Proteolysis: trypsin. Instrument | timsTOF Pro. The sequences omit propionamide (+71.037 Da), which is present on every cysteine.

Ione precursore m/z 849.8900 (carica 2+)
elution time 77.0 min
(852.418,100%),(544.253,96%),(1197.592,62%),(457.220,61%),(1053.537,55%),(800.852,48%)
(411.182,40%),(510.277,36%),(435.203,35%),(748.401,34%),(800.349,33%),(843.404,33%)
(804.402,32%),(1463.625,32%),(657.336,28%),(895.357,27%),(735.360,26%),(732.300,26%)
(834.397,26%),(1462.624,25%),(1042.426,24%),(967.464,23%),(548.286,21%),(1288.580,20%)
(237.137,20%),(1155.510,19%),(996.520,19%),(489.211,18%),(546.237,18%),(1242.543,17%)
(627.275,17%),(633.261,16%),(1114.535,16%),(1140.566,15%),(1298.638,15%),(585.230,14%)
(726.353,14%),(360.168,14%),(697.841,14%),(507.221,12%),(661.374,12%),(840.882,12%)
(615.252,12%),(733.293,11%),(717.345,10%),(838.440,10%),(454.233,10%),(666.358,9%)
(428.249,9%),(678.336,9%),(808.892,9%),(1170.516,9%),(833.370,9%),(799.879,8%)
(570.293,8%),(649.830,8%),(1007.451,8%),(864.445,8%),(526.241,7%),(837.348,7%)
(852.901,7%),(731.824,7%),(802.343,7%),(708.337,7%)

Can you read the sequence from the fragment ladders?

Converting the precursor at m/z 849.8900 (2+) to neutral mass gives 1697.765 Da.

In the y series, reading runs from the C-terminus and begins at water plus a proton (19.018):
y(n) 360.168: +341.150 = a gap, not read here
y(n) 457.220: +97.052 = P
y(n) 544.253: +87.033 = S
y(n) 657.336: +113.083 = L/I
y(n) 804.402: +147.066 = F
y(n) 967.464: +163.062 = Y
y(n) 1114.535: +147.071 = F
y(n) 1288.580: +174.045 = C(+71.04)
y(n) 1462.624: +174.044 = C(+71.04)
Delta mass, final y ion to intact peptide (MH+): 236.15 = a gap, not read here

b ions read from the N-terminal end; the starting point is a proton (1.007):
b2 237.137: +236.130 = tentatively H + V, order unknown
b3 411.182: +174.045 = C(+71.04)
b4 585.230: +174.048 = C(+71.04)
b5 732.300: +147.070 = F
b6 895.357: +163.057 = Y
b7 1042.426: +147.069 = F
b8 1155.510: +113.084 = L/I
b9 1242.543: +87.033 = S

So far the sequence reads [236.130]CCFYFLSP[341.150], with masses in place of the unread parts. L stands for leucine or isoleucine, which have the same mass.

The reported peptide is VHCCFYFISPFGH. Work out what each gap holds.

VH weighs 236.127, for the gap of 236.130.
FGH weighs 341.149, for the gap of 341.150.
The whole peptide comes to 1697.748 Da, against 1697.765 measured.

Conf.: 0.99
Assigned peaks: 544.253 is y5; 457.220 is y4; 800.852 is y12 2+ M+1; 411.182 is b3; 800.349 is y12 2+; 804.402 is y7; 1463.625 is y11 M+1; 657.336 is y6; 895.357 is b6; 732.300 is b5; 1462.624 is y11; 1042.426 is b7; 967.464 is y8; 1288.580 is y10; 237.137 is b2; 1155.510 is b8; 1242.543 is b9; 1114.535 is y9; 585.230 is b4; 360.168 is y3; 840.882 is p-H2O 2+; 526.241 is y5-H2O; 731.824 is y11 2+